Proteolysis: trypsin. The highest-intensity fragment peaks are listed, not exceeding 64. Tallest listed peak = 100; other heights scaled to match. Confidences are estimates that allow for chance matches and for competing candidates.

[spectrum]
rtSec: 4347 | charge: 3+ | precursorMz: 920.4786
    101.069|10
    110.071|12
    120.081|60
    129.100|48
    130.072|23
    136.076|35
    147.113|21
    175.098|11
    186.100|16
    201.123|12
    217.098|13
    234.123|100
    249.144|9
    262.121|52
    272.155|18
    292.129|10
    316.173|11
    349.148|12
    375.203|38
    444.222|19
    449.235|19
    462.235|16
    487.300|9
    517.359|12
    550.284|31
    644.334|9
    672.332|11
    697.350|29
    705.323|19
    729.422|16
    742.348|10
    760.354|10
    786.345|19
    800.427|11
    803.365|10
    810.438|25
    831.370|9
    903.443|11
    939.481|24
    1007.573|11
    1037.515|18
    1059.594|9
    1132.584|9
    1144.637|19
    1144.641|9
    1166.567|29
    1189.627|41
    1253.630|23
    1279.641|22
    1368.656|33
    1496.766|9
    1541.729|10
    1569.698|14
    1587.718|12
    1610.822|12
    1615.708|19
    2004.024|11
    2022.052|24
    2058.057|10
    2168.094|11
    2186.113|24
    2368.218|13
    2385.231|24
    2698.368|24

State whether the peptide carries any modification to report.
Yes. To be listed: deamidation on N13.

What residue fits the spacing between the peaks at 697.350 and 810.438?
A gap of 113.088 fits leucine or isoleucine (L/I), residue mass 113.084.

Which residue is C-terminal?
Lysine, i.e. K.

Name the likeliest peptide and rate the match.
NFLSLYGQLLNKN(deam)SNIELFTTNSK
Probability correct: 0.95

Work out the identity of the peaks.
234.12 (a2+), 120.08 (F immonium), 262.12 (b2+), 375.20 (b3+), 136.08 (Y immonium), 1368.66 (y12+), 550.28 (y5+), 697.35 (y6+), 810.44 (y7+), 2022.05 (y18+), 939.48 (y8+), 2385.23 (y21+), 1253.63 (y11+), 147.11 (y1+), 449.24 (y4+), 444.22 (b4-H2O+), 462.24 (b4+), 2368.22 (y21-NH3+), 201.12 (LS internal), 1610.82 (y14+), 349.15 (YGQ internal), 2168.09 (y19-NH3+), 2004.02 (y18-H2O+), 1496.77 (y13+)